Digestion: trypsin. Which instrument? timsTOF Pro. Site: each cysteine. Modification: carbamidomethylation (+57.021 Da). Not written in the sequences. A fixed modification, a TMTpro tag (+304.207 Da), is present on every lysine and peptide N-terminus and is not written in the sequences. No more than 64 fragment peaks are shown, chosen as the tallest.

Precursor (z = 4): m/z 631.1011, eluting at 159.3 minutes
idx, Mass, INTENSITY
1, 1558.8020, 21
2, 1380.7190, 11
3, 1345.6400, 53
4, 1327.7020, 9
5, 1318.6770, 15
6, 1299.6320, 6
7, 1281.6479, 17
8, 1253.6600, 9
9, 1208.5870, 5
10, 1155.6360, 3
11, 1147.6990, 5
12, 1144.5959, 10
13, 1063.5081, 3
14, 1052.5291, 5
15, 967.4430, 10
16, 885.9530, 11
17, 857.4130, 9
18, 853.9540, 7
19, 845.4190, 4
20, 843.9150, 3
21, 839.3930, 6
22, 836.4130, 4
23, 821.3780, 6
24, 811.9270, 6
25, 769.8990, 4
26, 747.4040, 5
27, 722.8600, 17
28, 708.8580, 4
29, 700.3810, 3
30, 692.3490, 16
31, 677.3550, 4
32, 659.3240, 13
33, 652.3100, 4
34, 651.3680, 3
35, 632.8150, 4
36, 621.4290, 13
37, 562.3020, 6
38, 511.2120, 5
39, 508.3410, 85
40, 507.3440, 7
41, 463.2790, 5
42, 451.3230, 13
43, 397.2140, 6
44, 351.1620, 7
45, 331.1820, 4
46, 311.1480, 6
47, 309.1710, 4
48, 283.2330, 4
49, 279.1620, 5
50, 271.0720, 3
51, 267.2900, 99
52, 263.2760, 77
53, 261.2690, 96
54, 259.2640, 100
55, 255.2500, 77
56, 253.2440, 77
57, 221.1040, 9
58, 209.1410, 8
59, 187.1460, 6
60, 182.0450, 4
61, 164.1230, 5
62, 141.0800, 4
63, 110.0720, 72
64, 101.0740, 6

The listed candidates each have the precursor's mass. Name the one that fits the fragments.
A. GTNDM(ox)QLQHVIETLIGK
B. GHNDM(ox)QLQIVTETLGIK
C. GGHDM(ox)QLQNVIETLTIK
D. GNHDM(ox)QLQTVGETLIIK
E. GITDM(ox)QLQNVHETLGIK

Option A, GTNDM(ox)QLQHVIETLIGK.

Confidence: 99%
Peak labels: 451.3230 y(1)+ +K, 508.3410 y(2)+ +G, 621.4290 y(3)+ +I, 463.2790 b(2)+ +GT, 692.3490 b(4)+ +ND, 839.3930 b(5)+ +M(ox), 967.4430 b(6)+ +Q, 1208.5870 b(8)+ +LQ, 1345.6400 b(9)+ +H, 722.8600 b(10)++ +V, 843.9150 b(12)++ +IE, 821.3780 b(5)-H2O+, 1063.5081 b(7)-NH3+, 1281.6479 b(9)-CH4SO+, 1380.7190 b(10)-CH4SO+, 110.0720 H immonium